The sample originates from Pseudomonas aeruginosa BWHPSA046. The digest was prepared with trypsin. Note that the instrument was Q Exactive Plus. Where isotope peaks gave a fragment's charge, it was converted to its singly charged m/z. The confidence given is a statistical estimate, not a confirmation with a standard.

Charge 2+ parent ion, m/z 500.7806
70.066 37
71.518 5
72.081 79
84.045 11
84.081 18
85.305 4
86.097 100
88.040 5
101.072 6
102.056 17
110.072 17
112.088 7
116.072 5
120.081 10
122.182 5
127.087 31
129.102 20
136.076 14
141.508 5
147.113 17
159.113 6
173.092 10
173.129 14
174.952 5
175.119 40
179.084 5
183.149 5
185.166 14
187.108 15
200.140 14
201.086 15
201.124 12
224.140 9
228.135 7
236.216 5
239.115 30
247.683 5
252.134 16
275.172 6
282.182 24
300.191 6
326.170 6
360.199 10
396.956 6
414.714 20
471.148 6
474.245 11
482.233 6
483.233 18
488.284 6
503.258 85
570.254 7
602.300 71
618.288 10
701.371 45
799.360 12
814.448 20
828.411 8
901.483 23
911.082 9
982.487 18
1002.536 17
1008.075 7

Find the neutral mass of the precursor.
In daltons, 999.547, from (m/z − 1.00728) × 2.

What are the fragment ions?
[(175.119, "y(1)"), (360.199, "y(3)"), (474.245, "y(4)"), (602.300, "y(5)"), (701.371, "y(6)"), (814.448, "y(7)"), (901.483, "y(8)"), (187.108, "b(2)"), (300.191, "b(3)"), (282.182, "b(3)-H2O"), (159.113, "a(2)"), (173.129, "int(SL-CO)"), (200.140, "int(VQ-CO)"), (201.124, "int(SL)"), (228.135, "int(VQ)"), (72.081, "imm(V)"), (84.045, "imm(Q-NH3)"), (86.097, "imm(L/I)"), (101.072, "imm(Q)"), (112.088, "imm(R-NH3)")]

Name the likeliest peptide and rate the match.
#1 VSLVQNGQR | secure

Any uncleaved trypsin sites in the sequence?
Count: 0.

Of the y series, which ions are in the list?
y1, y3, y4, y5, y6, y7 and y8.